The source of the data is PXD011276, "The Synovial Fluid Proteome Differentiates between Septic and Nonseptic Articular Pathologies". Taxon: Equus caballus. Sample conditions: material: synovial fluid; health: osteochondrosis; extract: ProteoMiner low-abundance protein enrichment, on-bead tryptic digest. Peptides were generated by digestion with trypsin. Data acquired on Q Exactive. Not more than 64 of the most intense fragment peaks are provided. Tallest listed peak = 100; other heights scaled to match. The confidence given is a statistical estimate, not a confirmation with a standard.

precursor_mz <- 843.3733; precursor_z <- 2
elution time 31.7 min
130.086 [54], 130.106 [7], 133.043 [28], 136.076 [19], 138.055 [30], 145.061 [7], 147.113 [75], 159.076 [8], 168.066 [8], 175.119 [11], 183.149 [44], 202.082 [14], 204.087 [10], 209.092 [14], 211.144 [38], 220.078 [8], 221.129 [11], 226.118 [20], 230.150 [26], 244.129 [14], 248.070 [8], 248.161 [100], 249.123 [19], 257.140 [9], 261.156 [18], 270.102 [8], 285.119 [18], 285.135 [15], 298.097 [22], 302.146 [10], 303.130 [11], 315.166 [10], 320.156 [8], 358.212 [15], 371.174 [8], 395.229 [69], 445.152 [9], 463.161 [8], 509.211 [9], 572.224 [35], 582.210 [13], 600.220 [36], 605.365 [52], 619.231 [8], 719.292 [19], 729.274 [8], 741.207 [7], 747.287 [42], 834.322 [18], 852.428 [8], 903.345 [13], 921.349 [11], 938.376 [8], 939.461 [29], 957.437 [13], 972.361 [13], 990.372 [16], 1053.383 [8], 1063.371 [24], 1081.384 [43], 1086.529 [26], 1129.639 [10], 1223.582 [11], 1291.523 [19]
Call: SGGTC[Carbamidomethyl]HFSSC[Carbamidomethyl]PLFTK - confident, 99%
Modified residues: carbamidomethylation on C5 and carbamidomethylation on C10 | Bonds covered: 12 of 14 | Order not shown by the fragments: S1-G2, P11-L12
Peak annotations: 130.09 [y1-NH3]; 133.04 [imm. C(cam)]; 145.06 [b2]; 147.11 [y1]; 159.08 [GT internal]; 183.15 [PL-CO internal]; 202.08 [b3]; 211.14 [PL internal]; 221.13 [FT-CO internal]; 230.15 [y2-H2O]; 248.07 [SC[Carbamidomethyl] internal]; 248.16 [y2]; 249.12 [FT internal]; 257.14 [HF-CO internal]; 270.10 [C[Carbamidomethyl]H-CO internal]; 285.12 [b4-H2O]; 285.14 [HF internal]; 298.10 [C[Carbamidomethyl]H internal]; 303.13 [b4]; 358.21 [PLF internal]; 371.17 [C[Carbamidomethyl]PL internal]; 395.23 [y3]; 445.15 [b5-H2O]; 463.16 [b5]; 572.22 [a6]; 582.21 [b6-H2O]; 600.22 [b6]; 605.37 [y5]; 719.29 [a7]; 729.27 [b7-H2O]; 747.29 [b7]; 834.32 [b8]; 852.43 [y7]; 903.35 [b9-H2O]; 921.35 [b9]; 939.46 [y8]; 1053.38 [a10]; 1063.37 [b10-H2O]; 1081.38 [b10]; 1086.53 [y9]; 1223.58 [y10]; 1291.52 [b12]